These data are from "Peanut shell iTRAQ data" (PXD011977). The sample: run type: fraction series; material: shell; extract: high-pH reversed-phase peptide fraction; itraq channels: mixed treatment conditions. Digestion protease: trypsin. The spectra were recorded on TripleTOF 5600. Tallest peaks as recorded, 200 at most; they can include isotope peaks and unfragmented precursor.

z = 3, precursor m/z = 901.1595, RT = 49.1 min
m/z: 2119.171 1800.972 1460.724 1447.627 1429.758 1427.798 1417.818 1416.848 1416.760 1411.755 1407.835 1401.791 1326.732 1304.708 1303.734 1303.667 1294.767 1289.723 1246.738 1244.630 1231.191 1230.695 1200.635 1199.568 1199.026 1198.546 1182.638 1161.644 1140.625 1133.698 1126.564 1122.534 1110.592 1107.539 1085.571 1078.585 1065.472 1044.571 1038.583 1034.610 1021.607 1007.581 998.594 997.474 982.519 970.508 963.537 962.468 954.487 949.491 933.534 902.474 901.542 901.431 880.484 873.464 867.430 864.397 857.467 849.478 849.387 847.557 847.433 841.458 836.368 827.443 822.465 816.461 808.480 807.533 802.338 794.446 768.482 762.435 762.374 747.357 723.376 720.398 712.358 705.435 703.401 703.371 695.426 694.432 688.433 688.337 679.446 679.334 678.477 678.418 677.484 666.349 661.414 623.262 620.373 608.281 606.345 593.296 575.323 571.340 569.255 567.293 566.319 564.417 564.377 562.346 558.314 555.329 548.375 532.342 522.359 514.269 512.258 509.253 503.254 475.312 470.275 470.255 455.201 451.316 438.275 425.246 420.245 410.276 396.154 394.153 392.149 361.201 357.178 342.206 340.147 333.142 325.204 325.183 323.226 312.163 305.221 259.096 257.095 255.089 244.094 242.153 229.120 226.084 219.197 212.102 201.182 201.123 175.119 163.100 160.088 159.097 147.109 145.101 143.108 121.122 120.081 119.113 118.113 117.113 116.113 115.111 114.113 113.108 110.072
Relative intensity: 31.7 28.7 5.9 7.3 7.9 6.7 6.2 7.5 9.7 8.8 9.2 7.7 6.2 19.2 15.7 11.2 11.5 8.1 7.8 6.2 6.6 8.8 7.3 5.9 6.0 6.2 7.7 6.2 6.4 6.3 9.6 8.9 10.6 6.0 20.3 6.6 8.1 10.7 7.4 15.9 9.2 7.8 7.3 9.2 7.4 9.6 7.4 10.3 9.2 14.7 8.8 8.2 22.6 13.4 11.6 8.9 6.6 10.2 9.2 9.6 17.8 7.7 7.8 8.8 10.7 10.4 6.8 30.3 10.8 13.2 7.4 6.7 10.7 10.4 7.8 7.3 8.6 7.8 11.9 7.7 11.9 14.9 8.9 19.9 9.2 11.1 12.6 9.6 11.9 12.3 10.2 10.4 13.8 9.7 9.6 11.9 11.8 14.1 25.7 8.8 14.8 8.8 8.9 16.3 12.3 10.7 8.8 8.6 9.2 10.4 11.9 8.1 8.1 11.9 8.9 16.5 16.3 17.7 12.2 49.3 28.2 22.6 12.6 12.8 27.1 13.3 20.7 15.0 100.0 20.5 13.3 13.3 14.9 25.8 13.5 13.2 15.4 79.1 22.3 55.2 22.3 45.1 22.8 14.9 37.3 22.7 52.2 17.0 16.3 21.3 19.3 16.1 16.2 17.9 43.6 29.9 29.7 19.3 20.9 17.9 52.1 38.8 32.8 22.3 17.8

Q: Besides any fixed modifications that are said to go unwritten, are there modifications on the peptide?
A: Yes (an iTRAQ 8-plex tag on K21).

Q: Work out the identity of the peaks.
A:
ion	m/z
imm H	110.07
reporter	113.11
reporter	114.11
reporter	115.11
reporter	116.11
reporter	117.11
reporter	118.11
reporter	119.11
reporter	121.12
b2	242.15
int LPN	325.18
b3-NH3	340.15
int DIL	342.21
b3	357.18
int ILPN	438.28
y1	451.32
b4	470.26
y2	564.42
b5-NH3	566.32
int PDNLE	569.26
y7++	575.32
y3-NH3	661.41
y3	678.42
b7	794.45
y12++	841.46
y6	1034.61
b10-NH3	1140.63
y19++	1230.70
y19++ isotope	1231.19
y8	1246.74
y20++	1294.77
y9	1303.73
y10	1416.76
y16	2119.17

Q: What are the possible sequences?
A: LQDILPNIIHQLGPDNLENLK(itraq8)
Confidence: firm

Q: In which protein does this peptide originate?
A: Nascent polypeptide-associated complex subunit beta (Ahy_A03g016874, A0A445E4V3), residues 93 to 113 (shared; other genes: 1).

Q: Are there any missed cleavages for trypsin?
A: Zero missed sites.

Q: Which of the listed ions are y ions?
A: y1, y2, y3, y6, y7, y8, y9, y10, y12, y16, y19 and y20.

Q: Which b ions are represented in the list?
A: b2, b3, b4 and b7.